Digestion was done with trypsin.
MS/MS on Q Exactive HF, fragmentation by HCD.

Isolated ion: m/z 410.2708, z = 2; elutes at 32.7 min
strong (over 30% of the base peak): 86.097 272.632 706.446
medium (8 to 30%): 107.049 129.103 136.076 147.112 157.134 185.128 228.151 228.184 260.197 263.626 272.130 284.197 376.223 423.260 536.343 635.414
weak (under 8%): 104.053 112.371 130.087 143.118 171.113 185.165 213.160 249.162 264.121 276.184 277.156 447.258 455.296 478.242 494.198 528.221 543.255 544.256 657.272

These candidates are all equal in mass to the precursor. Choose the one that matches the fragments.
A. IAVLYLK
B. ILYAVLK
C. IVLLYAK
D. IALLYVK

A
In terms of matched b and y ions, the counts are 8 for A, 3 for B, 3 for C and 4 for D.

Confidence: firm
Labelled peaks:
mz,ion
147.112,y1+ +K
260.197,y2+ +L
423.260,y3+ +Y
536.343,y4+ +L
635.414,y5+ +V
706.446,y6+ +A
185.128,b2+ +IA
284.197,b3+ +V
129.103,y1-H2O+
130.087,y1-NH3+
157.134,a2+
143.118,internal AV-CO
171.113,internal AV
185.165,internal VL-CO
213.160,internal VL
249.162,internal LY-CO
277.156,internal LY
376.223,internal VLY
447.258,internal AVLY
86.097,imm. L/I
136.076,imm. Y